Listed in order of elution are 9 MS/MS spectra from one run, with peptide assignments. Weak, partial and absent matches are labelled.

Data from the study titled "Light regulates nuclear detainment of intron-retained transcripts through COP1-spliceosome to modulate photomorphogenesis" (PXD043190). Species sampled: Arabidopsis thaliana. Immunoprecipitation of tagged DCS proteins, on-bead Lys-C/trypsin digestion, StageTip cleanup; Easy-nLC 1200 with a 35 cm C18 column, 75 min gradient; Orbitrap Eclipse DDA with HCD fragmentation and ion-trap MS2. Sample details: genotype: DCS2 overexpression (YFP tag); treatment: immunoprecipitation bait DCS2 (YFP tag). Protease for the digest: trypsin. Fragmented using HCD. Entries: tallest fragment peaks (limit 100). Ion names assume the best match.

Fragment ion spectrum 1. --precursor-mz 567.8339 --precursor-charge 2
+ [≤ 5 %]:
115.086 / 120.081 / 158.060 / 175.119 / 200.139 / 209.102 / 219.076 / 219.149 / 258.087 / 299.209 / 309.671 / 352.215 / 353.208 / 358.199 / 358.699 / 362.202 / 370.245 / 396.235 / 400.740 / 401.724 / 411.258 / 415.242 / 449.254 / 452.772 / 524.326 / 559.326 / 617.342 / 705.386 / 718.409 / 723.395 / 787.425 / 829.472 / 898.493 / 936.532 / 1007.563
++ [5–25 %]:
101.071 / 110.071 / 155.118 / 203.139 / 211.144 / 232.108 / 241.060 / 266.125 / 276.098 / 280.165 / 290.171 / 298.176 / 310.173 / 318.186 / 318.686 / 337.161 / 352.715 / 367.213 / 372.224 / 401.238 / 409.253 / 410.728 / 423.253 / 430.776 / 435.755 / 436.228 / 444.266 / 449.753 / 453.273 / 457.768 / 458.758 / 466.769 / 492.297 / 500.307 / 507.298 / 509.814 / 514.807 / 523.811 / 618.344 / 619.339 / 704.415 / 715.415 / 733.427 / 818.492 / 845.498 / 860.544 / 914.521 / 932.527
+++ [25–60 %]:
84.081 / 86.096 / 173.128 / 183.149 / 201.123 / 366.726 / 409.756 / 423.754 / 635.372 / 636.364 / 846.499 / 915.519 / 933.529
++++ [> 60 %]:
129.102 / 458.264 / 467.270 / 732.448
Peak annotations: y2 +IA at 203.139, y3 +S at 290.171, y5 +PI at 500.307, b2 +KA at 200.139, b3 +V at 299.209, b4 +A at 370.245, b5 +H at 507.298, b6 2+ +Q at 318.186, b8 +PI at 845.498, b8 2+ at 423.253, b9 +S at 932.527, b9 2+ at 466.769, b6-NH3 2+ at 309.671, b7-NH3 2+ at 358.199, b9-H2O at 914.521, b9-H2O 2+ at 457.768, precursor-NH3 2+ at 559.326, int PIS-H2O at 280.165, int PIS at 298.176, int AHQ at 337.161, int PISI at 411.258, int VAHQ at 436.228, Imm-K-NH3 at 84.081, Imm-L/I at 86.096, Imm-Q at 101.071, Imm-H at 110.071
Interpretation: KAVAHQPISIA
Est. probability: 0.80

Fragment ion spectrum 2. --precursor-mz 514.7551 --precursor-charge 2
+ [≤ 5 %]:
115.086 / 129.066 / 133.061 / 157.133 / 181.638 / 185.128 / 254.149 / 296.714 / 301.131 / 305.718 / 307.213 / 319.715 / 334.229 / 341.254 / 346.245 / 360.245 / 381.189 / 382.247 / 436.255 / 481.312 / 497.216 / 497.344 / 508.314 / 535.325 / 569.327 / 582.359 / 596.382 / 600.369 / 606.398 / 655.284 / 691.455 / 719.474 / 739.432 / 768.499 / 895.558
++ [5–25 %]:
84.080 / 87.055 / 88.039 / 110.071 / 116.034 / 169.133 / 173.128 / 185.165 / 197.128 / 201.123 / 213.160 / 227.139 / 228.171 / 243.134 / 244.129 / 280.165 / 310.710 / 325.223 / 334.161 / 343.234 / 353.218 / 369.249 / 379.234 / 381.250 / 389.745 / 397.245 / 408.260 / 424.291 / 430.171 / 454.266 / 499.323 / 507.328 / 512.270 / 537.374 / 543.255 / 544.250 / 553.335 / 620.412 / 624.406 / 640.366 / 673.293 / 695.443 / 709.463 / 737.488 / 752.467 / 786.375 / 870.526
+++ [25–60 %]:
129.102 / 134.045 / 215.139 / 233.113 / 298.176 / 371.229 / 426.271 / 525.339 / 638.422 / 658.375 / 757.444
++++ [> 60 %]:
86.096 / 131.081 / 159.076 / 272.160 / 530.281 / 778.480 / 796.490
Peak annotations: y2 +PQ at 244.129, y3 +H at 381.189, y4 +Y at 544.250, y5 +E at 673.293, y6 +L at 786.375, b2 +EI at 243.134, y1-H2O at 129.066, y5-H2O at 655.284, a2 at 215.139, Imm-L/I at 86.096, Imm-H at 110.071
Interpretation: EILEYHPQ
Est. probability: 0.60

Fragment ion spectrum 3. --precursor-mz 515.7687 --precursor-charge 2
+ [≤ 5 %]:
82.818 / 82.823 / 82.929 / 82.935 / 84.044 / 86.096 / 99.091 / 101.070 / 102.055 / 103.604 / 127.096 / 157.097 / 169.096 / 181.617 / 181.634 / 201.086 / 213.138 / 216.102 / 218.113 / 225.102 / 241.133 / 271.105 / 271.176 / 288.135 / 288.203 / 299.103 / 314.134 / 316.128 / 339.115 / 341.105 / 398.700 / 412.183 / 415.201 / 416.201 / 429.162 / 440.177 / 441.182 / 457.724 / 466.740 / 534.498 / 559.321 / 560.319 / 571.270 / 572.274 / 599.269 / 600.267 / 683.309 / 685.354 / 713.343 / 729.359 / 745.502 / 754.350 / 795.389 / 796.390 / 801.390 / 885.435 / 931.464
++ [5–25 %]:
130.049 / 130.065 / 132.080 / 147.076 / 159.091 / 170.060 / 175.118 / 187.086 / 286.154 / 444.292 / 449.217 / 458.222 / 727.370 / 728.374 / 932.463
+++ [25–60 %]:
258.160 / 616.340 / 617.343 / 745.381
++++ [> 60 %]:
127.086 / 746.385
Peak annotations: y1 +R at 175.118, y2 +I at 288.203, y4 +GV at 444.292, y5 +D at 559.321, y6 +G at 616.340, y7 +E at 745.381, y8 +W at 931.464, b2 +VW at 286.154, b3 +E at 415.201, y2-NH3 at 271.176, y7-H2O at 727.370, y8-NH3 2+ at 457.724, a2 at 258.160, Imm-E-H2O at 84.044, Imm-L/I at 86.096, Imm-E at 102.055, Imm-W at 159.091
Interpretation: VWEGDGVIR
Est. probability: 0.99
Error: -1.5 ppm
Share of listed intensity explained: 34%

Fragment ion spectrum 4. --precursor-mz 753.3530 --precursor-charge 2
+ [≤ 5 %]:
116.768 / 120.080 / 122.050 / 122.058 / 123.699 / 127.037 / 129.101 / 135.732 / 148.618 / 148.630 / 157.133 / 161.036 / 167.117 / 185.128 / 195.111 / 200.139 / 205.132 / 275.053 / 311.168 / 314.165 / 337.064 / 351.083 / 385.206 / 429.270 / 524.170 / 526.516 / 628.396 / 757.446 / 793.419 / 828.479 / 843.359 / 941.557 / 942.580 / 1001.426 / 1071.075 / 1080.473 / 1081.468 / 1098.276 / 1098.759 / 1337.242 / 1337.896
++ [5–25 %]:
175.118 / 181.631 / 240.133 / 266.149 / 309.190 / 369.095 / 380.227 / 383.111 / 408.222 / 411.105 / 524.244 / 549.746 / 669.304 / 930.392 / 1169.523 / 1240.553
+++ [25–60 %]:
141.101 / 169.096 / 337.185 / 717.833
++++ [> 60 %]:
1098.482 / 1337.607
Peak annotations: y1 +R at 175.118, y4 +GYE at 524.244, y7 +GFD at 843.359, y8 +S at 930.392, y9 +A at 1001.426, y10 +P at 1098.482, y10 2+ at 549.746, y11 +A at 1169.523, y12 +A at 1240.553, y13 +P at 1337.607, y13 2+ at 669.304, y14 2+ +P at 717.833, b2 +AP at 169.096, b3 +P at 266.149, b4 +A at 337.185, b5 +A at 408.222, y10-H2O at 1080.473, a2 at 141.101, a4 at 309.190, a5 at 380.227, int PP-CO at 167.117, int PP at 195.111, int PAA at 240.133, int AAPA at 311.168, Imm-F at 120.080, y10-H2O iso1 at 1081.468
Interpretation: APPAAPASGFDGYER
Est. probability: 0.99
Error: -2.1 ppm
Share of listed intensity explained: 80%
Species: Arabidopsis thaliana

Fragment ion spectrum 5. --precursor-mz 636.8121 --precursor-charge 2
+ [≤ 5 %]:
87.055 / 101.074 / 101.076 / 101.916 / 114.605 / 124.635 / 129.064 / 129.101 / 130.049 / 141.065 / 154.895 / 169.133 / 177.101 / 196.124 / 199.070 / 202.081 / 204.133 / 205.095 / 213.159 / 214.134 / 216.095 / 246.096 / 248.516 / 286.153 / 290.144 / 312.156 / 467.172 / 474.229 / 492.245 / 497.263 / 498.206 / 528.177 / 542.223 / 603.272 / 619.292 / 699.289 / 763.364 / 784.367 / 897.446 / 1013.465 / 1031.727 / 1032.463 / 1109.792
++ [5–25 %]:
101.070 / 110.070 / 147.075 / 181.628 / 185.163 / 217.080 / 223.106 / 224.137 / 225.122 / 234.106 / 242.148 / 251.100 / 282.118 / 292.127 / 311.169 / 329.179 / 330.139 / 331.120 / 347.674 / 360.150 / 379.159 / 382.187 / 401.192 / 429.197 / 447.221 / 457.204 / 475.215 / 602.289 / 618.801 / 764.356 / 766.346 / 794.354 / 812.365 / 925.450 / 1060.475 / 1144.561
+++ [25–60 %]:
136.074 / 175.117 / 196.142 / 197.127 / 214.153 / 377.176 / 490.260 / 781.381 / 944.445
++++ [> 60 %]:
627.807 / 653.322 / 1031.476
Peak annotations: y1 +R at 175.117, y2 +D at 290.144, y3 +S at 377.176, y4 +I at 490.260, y5 +Y at 653.322, y6 +Q at 781.381, y7 +Y at 944.445, y8 +S at 1031.476, y9 +L at 1144.561, b2 +QL at 242.148, b3 +S at 329.179, b4 +Y at 492.245, y3-NH3 at 360.150, y6-H2O at 763.364, y6-NH3 at 764.356, y6-H2O 2+ at 382.187, y8-H2O at 1013.465, b2-H2O at 224.137, b2-NH3 at 225.122, b3-H2O at 311.169, b3-NH3 at 312.156, b4-H2O at 474.229, b4-NH3 at 475.215, b5-H2O at 602.289, b5-NH3 at 603.272, b6-NH3 at 766.346, a1 at 101.070, a2 at 214.153, precursor-H2O 2+ at 627.807, int SY-CO at 223.106, int SY at 251.100, int YQ at 292.127, int SYQ at 379.159, int SYQY at 542.223, Imm-Y at 136.074
Interpretation: QLSYQYISDR
Est. probability: 0.99
Error: -3.9 ppm
Share of listed intensity explained: 68%
Species: Arabidopsis thaliana

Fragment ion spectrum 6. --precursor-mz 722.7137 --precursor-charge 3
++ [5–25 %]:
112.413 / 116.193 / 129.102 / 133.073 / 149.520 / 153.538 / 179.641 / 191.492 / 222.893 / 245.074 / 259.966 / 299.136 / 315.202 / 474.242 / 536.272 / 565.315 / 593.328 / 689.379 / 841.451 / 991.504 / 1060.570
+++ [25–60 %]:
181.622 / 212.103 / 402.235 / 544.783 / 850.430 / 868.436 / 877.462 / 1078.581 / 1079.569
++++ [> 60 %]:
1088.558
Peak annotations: y3 +PAK at 315.202, y4 +S at 402.235, y7 +TSV at 689.379, y9 +ST at 877.462, y10 +N at 991.504, y11 +P at 1088.558, y11 2+ at 544.783, b2 +ED at 245.074, b8 at 868.436, b10 +PI at 1078.581, y1-H2O at 129.102, y11-NH3 2+ at 536.272, b8-H2O at 850.430, b9-H2O 2+ at 474.242, b10-H2O at 1060.570, int PN at 212.103, int PNS at 299.136, int PPTSPI at 593.328
Interpretation: EDLKPPTSPIPNSTTSVSPAK
Est. probability: 0.90
Error: -1.1 ppm
Share of listed intensity explained: 74%

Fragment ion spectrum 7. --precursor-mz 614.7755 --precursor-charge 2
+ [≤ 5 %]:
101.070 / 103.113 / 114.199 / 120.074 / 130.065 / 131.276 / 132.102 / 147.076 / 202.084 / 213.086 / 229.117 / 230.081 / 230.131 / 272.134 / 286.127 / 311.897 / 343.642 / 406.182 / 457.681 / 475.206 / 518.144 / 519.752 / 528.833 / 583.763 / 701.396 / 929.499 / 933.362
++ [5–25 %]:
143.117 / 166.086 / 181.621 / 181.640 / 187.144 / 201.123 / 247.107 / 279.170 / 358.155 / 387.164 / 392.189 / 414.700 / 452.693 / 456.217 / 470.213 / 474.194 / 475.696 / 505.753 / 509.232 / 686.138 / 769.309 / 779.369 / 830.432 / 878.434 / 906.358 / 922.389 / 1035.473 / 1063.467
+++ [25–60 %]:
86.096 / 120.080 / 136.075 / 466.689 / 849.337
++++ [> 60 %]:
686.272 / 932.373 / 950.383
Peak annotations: y1 +F at 166.086, y2 +I at 279.170, b2 +RD at 272.134, b3 +D at 387.164, b4 +S at 474.194, b5 2+ +P at 286.127, b6 +D at 686.272, b6 2+ at 343.642, b7 +Y at 849.337, b8 +T at 950.383, b8 2+ at 475.696, b9 +I at 1063.467, b8-H2O at 932.373, b8-NH3 at 933.362, b8-H2O 2+ at 466.689, a8 at 922.389, a9 at 1035.473, int PD at 213.086, Imm-L/I at 86.096, Imm-F at 120.080, Imm-Y at 136.075
Interpretation: RDDSPDYTIF
Est. probability: 0.99
Error: -3.5 ppm
Share of listed intensity explained: 69%

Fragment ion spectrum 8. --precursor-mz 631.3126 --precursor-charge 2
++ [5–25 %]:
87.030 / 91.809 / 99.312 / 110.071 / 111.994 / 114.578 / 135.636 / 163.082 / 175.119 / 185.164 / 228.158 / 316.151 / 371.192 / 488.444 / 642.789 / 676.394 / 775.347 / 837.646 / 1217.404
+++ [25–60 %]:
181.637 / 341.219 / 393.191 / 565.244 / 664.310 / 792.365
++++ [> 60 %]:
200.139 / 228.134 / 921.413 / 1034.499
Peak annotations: y1 +R at 175.119, y3 +MS at 393.191, y5 +GD at 565.244, y6 +V at 664.310, y7 +Q at 792.365, y8 +E at 921.413, y9 +L at 1034.499, b2 +NL at 228.134, b3 +L at 341.219, y7-NH3 at 775.347, a2 at 200.139, int LEQ at 371.192
Interpretation: NLLEQVGDMSR
Est. probability: 0.99
Error: -2.1 ppm
Share of listed intensity explained: 70%

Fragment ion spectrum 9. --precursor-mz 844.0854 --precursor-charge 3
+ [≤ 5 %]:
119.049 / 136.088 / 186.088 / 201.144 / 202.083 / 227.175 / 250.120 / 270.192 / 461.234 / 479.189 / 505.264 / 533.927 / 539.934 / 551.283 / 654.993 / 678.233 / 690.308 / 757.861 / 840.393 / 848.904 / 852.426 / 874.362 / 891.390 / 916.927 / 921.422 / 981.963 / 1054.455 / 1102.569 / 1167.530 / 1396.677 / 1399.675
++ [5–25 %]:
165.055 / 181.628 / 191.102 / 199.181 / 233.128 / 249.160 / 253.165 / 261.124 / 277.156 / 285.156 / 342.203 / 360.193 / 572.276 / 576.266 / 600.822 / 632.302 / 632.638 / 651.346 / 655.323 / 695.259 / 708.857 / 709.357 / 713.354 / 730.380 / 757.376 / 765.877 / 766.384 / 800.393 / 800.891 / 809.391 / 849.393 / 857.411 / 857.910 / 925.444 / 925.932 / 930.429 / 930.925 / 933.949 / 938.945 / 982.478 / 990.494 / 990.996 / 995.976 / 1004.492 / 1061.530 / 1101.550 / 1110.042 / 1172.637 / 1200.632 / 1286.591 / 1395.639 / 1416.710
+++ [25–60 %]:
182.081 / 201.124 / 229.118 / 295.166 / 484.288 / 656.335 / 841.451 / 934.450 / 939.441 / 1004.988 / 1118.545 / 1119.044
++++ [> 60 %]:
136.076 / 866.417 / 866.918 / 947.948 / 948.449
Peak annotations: y1 +Y at 182.081, y2 +L at 295.166, b2 +LR at 270.192, b4 +VD at 484.288, b6 +GD at 656.335, b7 +G at 713.354, b8 +K at 841.451, b10 2+ +PY at 551.283, b11 +V at 1200.632, b11 2+ at 600.822, b12 2+ +T at 651.346, b13 +D at 1416.710, b13 2+ at 708.857, b14 2+ +N at 765.877, b15 2+ +S at 809.391, b16 2+ +N at 866.417, b17 2+ +Y at 947.948, b18 2+ +I at 1004.492, b20 2+ +ID at 1118.545, y2-H2O at 277.156, y4-H2O at 505.264, y8-H2O at 982.478, b2-NH3 at 253.165, b13-NH3 at 1399.675, b15-H2O 2+ at 800.393, b15-NH3 2+ at 800.891, b16-H2O 2+ at 857.411, b16-NH3 2+ at 857.910, b17-H2O 2+ at 938.945, b17-NH3 2+ at 939.441, b18-NH3 2+ at 995.976, b20-NH3 2+ at 1110.042, a11 at 1172.637, int II-CO at 199.181, int VT at 201.124, int NS at 202.083, int II at 227.175, int ID at 229.118, int PY-CO at 233.128, int PY at 261.124, int IID at 342.203, int PYV at 360.193, int NSNY at 479.189, int PYVTD at 576.266, int PYVTDN at 690.308, Imm-Y at 136.076, b13 2+ iso1 at 709.357, b14 2+ iso1 at 766.384, b16 2+ iso1 at 866.918, b17 2+ iso1 at 948.449, b18 2+ iso1 at 1004.988, b20 2+ iso1 at 1119.044
Interpretation: LRVDGDGKPYVTDNSNYIIDLY
Est. probability: 0.99
Error: -1.7 ppm
Share of listed intensity explained: 77%